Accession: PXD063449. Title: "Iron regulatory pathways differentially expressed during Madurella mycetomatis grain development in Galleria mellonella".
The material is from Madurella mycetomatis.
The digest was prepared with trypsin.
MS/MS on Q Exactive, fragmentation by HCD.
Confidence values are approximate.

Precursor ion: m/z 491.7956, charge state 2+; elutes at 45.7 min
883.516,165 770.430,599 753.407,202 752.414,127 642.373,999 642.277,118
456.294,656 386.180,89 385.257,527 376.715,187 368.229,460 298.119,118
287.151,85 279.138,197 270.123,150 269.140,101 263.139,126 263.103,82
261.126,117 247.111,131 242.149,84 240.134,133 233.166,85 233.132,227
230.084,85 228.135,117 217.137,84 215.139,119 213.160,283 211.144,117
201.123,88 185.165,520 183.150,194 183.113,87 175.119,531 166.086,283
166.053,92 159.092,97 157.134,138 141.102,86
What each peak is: y1 +R (175.119); y3 +PI (385.257); y4 +A (456.294); y5 +W (642.373); y6 +Q (770.430); y7 +L (883.516); b2 +VL (213.160); y3-NH3 (368.229); y6-NH3 (753.407); a2 (185.165); internal-PI-CO (183.150); internal-PI (211.144); internal-LQ (242.149); internal-QWA (386.180); W immonium (159.092)
Possible peptides:
- VLQWAPIR | 0.99
Modified residues: none | Chemical formula: C47H75N13O10 | Calculated mass: 981.5760 Da | Mass error: +0.7 ppm | Bonds covered: 6 of 7 | From protein: 2'-phosphotransferase (MMYC01_207906, A0A175VYR6) | Location: 76-83 | Organism: Madurella mycetomatis | Measured neutral mass: 981.577 Da